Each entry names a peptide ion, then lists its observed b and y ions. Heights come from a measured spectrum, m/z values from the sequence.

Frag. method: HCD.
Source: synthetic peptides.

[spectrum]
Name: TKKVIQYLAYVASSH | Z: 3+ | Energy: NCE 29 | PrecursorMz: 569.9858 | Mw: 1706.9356
M/Z,relative abundance,annotation
156.077,453,y1+
230.150,96,b2+
243.109,289,y2+
250.627,44,y5++
285.702,13,b5++
330.141,341,y3+
332.158,123,y6++
349.732,35,b6++
358.245,28,b3+
367.677,15,y7++
401.178,894,y4+
424.219,21,y8++
431.263,203,b7++
457.313,60,b4+
487.805,224,b8++
500.246,684,y5+
523.324,193,b9++
570.397,72,b5+
604.856,104,b10++
654.390,36,b11++
663.310,782,y6+
689.908,12,b12++
698.456,128,b6+
734.347,999,y7+
739.904,65,y13++
803.951,13,y14++
847.431,172,y8+
861.519,212,b7+
974.603,75,b8+
1010.494,87,y9+
1045.641,141,b9+
1208.704,51,b10+

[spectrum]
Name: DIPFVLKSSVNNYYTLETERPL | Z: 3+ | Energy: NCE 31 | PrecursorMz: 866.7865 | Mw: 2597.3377
M/Z,relative abundance,annotation
132.102,350,y1+
229.118,640,b2+
229.155,937,y2+
326.171,337,b3+
385.256,283,y3+
514.298,192,y4+
572.308,249,b5+
615.346,745,y5+
739.388,397,b13++
744.389,865,y6+
857.473,755,y7+
958.520,999,y8+
1086.619,224,b10+
1121.584,522,y9+
1185.602,307,b20++
1185.621,307,y20++

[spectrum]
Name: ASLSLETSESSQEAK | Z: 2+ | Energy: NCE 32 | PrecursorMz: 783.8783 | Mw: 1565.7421
M/Z,relative abundance,annotation
147.113,98,y1+
159.076,144,b2+
218.150,181,y2+
272.160,106,b3+
347.193,124,y3+
359.193,299,b4+
472.277,57,b5+
475.251,102,y4+
483.722,8,y9++
562.283,204,y5+
601.319,41,b6+
604.786,9,y11++
649.315,387,y6+
702.367,15,b7+
704.844,10,y13++
748.360,6,y14++
778.358,228,y7+
789.399,6,b8+
865.390,594,y8+
918.441,7,b9+
966.437,999,y9+
1095.480,962,y10+
1208.564,383,y11+
1295.596,446,y12+
1408.680,24,y13+

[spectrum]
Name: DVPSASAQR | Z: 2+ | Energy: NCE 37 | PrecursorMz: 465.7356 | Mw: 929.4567
M/Z,relative abundance,annotation
175.119,999,y1+
358.688,216,y7++
461.247,197,y4+
532.284,392,y5+
619.316,929,y6+
716.369,484,y7+

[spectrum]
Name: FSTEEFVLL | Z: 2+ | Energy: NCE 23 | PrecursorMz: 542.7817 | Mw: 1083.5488
M/Z,relative abundance,annotation
132.102,758,y1+
245.186,999,y2+
594.241,226,b5+
741.309,284,b6+
840.377,687,b7+
953.461,386,b8+

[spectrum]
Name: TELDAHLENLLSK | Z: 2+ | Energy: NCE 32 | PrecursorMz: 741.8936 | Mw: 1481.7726
M/Z,relative abundance,annotation
147.113,286,y1+
231.098,999,b2+
234.145,912,y2+
344.182,93,b3+
347.229,267,y3+
455.219,10,b8++
459.209,153,b4+
460.313,57,y4+
477.274,215,y8++
512.241,159,b9++
512.793,215,y9++
530.246,65,b5+
568.783,59,b10++
570.306,200,y10++
574.356,149,y5+
626.848,525,y11++
667.305,275,b6+
668.841,8,b12++
691.370,96,y12++
703.398,299,y6+
780.389,186,b7+
816.483,394,y7+
909.431,144,b8+
953.541,377,y8+
1023.474,343,b9+
1136.558,422,b10+
1139.605,255,y10+
1249.642,167,b11+
1252.690,141,y11+
1336.674,30,b12+
1381.732,6,y12+

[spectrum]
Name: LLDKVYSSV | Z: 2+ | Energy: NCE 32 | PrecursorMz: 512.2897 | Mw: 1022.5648
M/Z,relative abundance,annotation
118.086,334,y1+
205.118,450,y2+
227.175,305,b2+
292.150,81,y3+
342.202,51,b3+
455.214,116,y4+
470.297,86,b4+
569.366,144,b5+
682.377,101,y6+
732.429,110,b6+
797.404,999,y7+
819.461,152,b7+
906.493,132,b8+
910.488,348,y8+

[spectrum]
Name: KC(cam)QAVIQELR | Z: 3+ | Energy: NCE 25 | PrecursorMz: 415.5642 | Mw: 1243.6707
M/Z,relative abundance,annotation
175.119,123,y1+
244.618,58,b4++
273.156,62,y4++
288.203,176,y2+
294.152,85,b5++
329.698,162,y5++
417.191,74,b3+
417.246,325,y3+
488.229,618,b4+
545.304,999,y4+
587.297,841,b5+
658.388,591,y5+
700.381,139,b6+

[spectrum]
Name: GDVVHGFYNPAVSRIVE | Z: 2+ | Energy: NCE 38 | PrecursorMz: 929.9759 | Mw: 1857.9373
M/Z,relative abundance,annotation
148.060,47,y1+
173.056,50,b2+
247.129,25,y2+
272.124,581,b3+
371.193,42,b4+
508.251,187,b5+
516.314,48,y4+
565.273,233,b6+
603.346,114,y5+
702.414,59,y6+
712.341,82,b7+
744.883,126,y13++
773.452,46,y7+
870.504,594,y8+
984.547,302,y9+
989.448,62,b9+
1147.611,355,y10+
1294.679,263,y11+
1351.700,999,y12+
1488.759,359,y13+
1587.828,28,y14+